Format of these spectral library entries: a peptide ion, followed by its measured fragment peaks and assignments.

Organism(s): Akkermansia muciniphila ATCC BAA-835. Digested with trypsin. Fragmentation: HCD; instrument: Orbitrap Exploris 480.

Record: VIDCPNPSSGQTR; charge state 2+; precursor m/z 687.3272
110.071:4145
129.102:8164
130.086:1192
147.113:2135
175.119:1083 [y1]
185.165:6184 [a2]
200.139:1239
212.103:2195 [int PN]
213.160:2709 [b2]
219.043:1212 [int DC]
275.207:744
287.135:780 [int GQT]
328.187:2822 [b3]
343.172:869
386.203:1239
400.217:761
431.192:1113 [b4]
459.291:769
461.247:736 [y4]
472.233:2193 [y9++]
499.287:2680
523.736:848 [y10++]
548.280:835 [y5]
558.297:767
564.296:1672
598.354:765
635.311:815 [y6]
669.346:1716
670.330:1382
678.333:1291
678.823:928
723.371:755
732.363:9074 [y7]
846.403:1879 [y8]
943.459:10000 [y9]
1028.412:3092
1046.467:3053 [y10]
1099.453:3465
1161.494:9197 [y11]
1227.543:2320
ID confidence: 0.99

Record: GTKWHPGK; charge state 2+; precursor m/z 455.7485
104.016:379
110.071:534 [immonium H]
113.071:620
129.102:7354 [y1-H2O]
130.086:609 [y1-NH3]
131.081:1199 [a2]
147.113:1528 [y1]
155.082:410 [int PG]
159.076:976 [b2]
173.092:397
186.125:522 [y2-H2O]
204.134:2117 [y2]
230.150:465 [int TK]
235.119:542 [int HP]
269.160:518 [b3-H2O]
283.177:1158 [y3-H2O]
301.187:10000 [y3]
307.118:334
324.146:1890 [int WH]
326.182:397
363.704:439
368.201:896 [y6-NH3++]
376.714:1946 [y6++]
391.697:389
416.218:439
420.237:913 [y4-H2O]
424.237:340
427.238:873 [y7++]
438.246:1652 [y4]
446.742:2097 [parent-H2O++]
452.240:1343 [int KWH]
473.250:912 [b4]
582.314:2495 [a5]
592.297:1066 [b5-H2O]
606.319:410
610.310:3962 [b5]
624.325:3745 [y5]
752.420:2283 [y6]
782.397:414
825.480:631
ID confidence: 0.99

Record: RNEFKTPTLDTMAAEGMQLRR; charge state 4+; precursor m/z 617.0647
129.102:3936
173.128:2581
175.119:1642 [y1]
201.123:1396
217.137:2756
357.688:2595
380.715:1348 [y6++]
388.706:2947 [b6++]
400.194:1531 [b3]
516.273:1492 [y9++]
547.262:2246 [b4]
563.952:3599 [y15+++]
564.287:5137 [y15+++ isotope]
581.796:1626 [y10++]
604.305:2722
612.563:1837 [parent-H2O++++]
612.813:2705 [parent-NH3++++]
632.319:5317 [y11++]
675.357:5073 [b5]
689.832:6714 [y12++]
694.872:1340
717.390:2477
718.393:2981
746.375:6538 [y13++]
758.396:1957 [b6-H2O]
766.905:2183
767.405:4229
767.906:4580
776.405:2369 [b6]
777.431:1542
796.899:6011 [y14++]
803.431:7896
817.438:1665
831.476:1821
845.425:10000 [y15++]
872.467:1434
873.464:1783 [b7]
900.512:1440
986.552:3342
1032.557:3264
ID confidence: 0.99

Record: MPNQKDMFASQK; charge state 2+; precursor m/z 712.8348
104.053:1697 [immonium M]
110.071:3303
129.102:5996 [y1-H2O]
130.086:842 [y1-NH3]
147.113:1867 [y1]
185.092:1333
201.105:1284 [a2]
203.102:1953
204.134:1132
212.103:784 [int PN]
229.100:737 [b2]
231.097:1447
258.143:875 [y2-NH3]
266.150:867
340.161:726 [int PNQ]
362.203:1592 [y3]
433.241:915 [y4]
471.203:735 [b4]
475.222:790
580.310:827 [y5]
597.809:10000
598.790:1633 [y10++]
638.805:1517 [y11-NH3++]
647.316:6450 [y11++]
654.355:1030
703.832:1534 [parent-H2O++]
704.326:2132 [parent-NH3++]
772.900:736
783.401:1797
826.379:2390 [y7]
894.432:914
911.461:2624
954.473:2413 [y8]
1010.528:1448
1063.473:793 [b9]
1082.526:1180 [y9]
1097.558:1307
1194.614:3059
1196.571:1865 [y10]
1293.627:815 [y11]
ID confidence: 0.99